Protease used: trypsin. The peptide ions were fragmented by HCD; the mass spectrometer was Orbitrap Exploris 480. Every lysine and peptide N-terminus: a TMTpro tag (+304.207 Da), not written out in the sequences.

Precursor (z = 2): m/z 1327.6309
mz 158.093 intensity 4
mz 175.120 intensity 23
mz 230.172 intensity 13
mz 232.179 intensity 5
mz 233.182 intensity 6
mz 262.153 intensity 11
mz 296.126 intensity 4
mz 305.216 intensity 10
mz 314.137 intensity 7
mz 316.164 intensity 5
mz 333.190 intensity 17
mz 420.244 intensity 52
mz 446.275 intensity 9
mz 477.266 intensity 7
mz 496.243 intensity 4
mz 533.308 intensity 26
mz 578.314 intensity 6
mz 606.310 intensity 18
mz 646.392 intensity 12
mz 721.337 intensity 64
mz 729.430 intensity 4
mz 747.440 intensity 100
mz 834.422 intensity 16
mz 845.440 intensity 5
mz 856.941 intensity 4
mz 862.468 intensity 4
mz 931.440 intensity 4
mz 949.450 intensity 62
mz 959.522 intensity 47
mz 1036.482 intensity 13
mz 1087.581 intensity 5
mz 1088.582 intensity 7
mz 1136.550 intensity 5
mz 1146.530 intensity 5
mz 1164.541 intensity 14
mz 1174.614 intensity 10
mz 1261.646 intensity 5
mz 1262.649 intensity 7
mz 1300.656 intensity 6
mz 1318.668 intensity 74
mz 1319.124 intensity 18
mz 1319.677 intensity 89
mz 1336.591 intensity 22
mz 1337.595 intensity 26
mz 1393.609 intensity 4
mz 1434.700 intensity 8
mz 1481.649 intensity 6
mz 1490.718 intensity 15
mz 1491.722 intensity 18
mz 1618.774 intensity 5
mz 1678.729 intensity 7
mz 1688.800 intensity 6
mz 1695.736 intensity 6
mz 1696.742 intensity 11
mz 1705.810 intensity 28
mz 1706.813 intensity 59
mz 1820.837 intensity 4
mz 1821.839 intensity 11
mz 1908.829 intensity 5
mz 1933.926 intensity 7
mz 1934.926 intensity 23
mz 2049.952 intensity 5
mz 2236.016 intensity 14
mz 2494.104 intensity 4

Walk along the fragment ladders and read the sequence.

In neutral form, the 2+ precursor at m/z 1327.6309 has a mass of 2653.247 Da.

y series (read from the C-terminus; start 19.018, water plus a proton):
y1 175.120: +156.102 = R
y2 262.153: +87.033 = S
y3 333.190: +71.037 = A
y4 446.275: +113.085 = L/I
y5 533.308: +87.033 = S
y6 646.392: +113.084 = L/I
y7 747.440: +101.048 = T
y8 862.468: +115.028 = D
y9 959.522: +97.054 = P
y10 1087.581: +128.059 = Q
y11 1174.614: +87.033 = S
y12 1261.646: +87.032 = S
y13 1318.668: +57.022 = G
y15 1490.718: +172.050 = maybe D + G; order not shown
y16 1618.774: +128.056 = Q
y17 1705.810: +87.036 = S
y18 1820.837: +115.027 = D
y19 1933.926: +113.089 = L/I
MH+ exceeds the last y ion by 720.33, corresponding to a gap of unknown composition

b series read N-terminus first; origin at a proton (1.007):
b1 420.244: +419.237 = D with the terminal +304.21
b2 477.266: +57.022 = G
b3 606.310: +129.044 = E
b4 721.337: +115.027 = D
b5 834.422: +113.085 = L/I
b6 949.450: +115.028 = D
b7 1036.482: +87.032 = S
b8 1164.541: +128.059 = Q
b10 1336.591: +172.050 = maybe D + G; order not shown
b11 1393.609: +57.018 = G
b? 1695.736: +302.127 = a gap of unknown composition

What the steps support is DGEDLDSQ[172.050]GSSQPDTLSLASR; they leave the rest open. Leu and Ile weigh the same, so both are written L.

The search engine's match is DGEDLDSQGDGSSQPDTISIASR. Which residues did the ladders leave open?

172.050: GD, 172.048 by calculation
The whole peptide comes to 2653.228 Da, against 2653.247 measured.

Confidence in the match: 99%
Labelled peaks:
175.120 y1
262.153 y2
333.190 y3
446.275 y4
533.308 y5
646.392 y6
747.440 y7
862.468 y8
959.522 y9
1087.581 y10
1174.614 y11
1261.646 y12
1318.668 y13
1490.718 y15
1618.774 y16
1705.810 y17
1820.837 y18
1933.926 y19
420.244 b1
477.266 b2
606.310 b3
721.337 b4
834.422 b5
949.450 b6
1036.482 b7
1164.541 b8
1336.591 b10
1393.609 b11
1695.736 b14
158.093 y1-17
316.164 y3-17
729.430 y7-18
845.440 y8-17
1300.656 y13-18
931.440 b6-18
1146.530 b8-18
578.314 a3
1136.550 a8
1319.124 precursor-17(2+)
296.126 internal-PDT-18
314.137 internal-PDT
305.216 intact tag
1088.582 y10 13C
1262.649 y12 13C
1319.677 y13 13C
1337.595 b10 13C
1491.722 y15 13C
1696.742 b14 13C